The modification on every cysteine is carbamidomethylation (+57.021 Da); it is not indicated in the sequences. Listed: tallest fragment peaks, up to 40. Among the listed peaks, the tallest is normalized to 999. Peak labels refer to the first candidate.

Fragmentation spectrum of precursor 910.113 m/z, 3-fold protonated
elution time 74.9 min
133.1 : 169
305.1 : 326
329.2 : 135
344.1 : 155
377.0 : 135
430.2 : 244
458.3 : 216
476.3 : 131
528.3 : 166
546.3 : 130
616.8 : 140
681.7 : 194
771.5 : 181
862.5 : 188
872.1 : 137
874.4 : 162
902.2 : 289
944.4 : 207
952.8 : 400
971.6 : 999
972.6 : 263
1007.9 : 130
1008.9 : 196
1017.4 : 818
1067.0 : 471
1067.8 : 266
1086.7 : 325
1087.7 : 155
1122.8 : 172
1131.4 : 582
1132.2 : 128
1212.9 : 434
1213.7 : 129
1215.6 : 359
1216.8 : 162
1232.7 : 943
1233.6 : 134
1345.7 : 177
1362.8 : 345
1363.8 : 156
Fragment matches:
ion	m/z
y6	771.5
y11++	681.7
y15++	902.2
y16++ +T	952.8
y17++ +E	1017.4
y18++ +V	1067.0
y19++ +E	1131.4
y20++ +Y	1212.9
y21+++ +C	862.5
b3 +SGC	305.1
y10-H2O	1215.6
y10-H2O 13C	1216.8
Proposed peptide: SGCYEVETVNDLKEFADVRQQLK
Confidence: 90%
Formula: C117H186N32O41S; Share of listed intensity explained: 40%; Backbone bonds with an ion: 9 of 22; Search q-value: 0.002; Measured neutral mass: 2727.317 Da; Order not shown by the fragments: S1-G2, V9-L12, K13-D17, V18-K23

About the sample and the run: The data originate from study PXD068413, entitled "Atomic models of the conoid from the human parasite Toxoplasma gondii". Sample from Toxoplasma gondii. The protein sample was treated with trypsin for digestion. Instrument | Orbitrap Eclipse. Fragments were measured at unit resolution, so match them within 0.5 m/z.